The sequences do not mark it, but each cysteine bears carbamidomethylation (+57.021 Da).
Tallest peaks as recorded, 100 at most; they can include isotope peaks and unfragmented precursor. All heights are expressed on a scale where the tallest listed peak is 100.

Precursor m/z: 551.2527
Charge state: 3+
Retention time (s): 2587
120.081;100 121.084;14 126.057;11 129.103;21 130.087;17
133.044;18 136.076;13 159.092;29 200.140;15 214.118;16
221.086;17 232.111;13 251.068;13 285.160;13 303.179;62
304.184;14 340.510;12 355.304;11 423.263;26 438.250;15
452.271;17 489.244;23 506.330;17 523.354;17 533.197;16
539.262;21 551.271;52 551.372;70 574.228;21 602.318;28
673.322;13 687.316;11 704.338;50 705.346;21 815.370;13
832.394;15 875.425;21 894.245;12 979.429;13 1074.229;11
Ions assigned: y2 +QR 303.179 | y4 +AD 489.244 | y6 +NT 704.338 | y7 +Q 832.394 | b2 +VN 214.118 | b3 +A 285.160 | b5 +EC 574.228 | y6-NH3 687.316 | y7-NH3 815.370 | imm. F 120.081 | imm. C(cam) 133.044 | imm. F isotope 121.084 | y2 isotope 304.184 | y6 isotope 705.346
Candidates, best first:
* VNAECVFQNTADQR (prob. 99%)
Modifications: only the fixed ones
Elemental formula: C67H106N22O25S
Monoisotopic mass: 1650.7420 Da
Share of listed intensity explained: 43%
Bonds covered: 7 of 13
Protein match: DNA, SC005 (AO090005000502, Q2USA8)
Residues: 38-51
Protein's organism: Aspergillus oryzae
Neutral mass: 1650.736 Da
Residues whose order the peaks leave open: V1-N2, E4-C5, V6-F7, N9-T10, A11-D12, Q13-R14

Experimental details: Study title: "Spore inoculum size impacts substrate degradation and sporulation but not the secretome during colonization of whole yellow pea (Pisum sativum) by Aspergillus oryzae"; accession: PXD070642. The study covers Lathyrus oleraceus and Aspergillus oryzae RIB40. Conditions of this sample: material: aqueous extract of colonized pea; time: 7 days; medium: whole yellow pea (solid-state fermentation). Enzymatic digestion was performed using trypsin. Instrument | Orbitrap Exploris 480.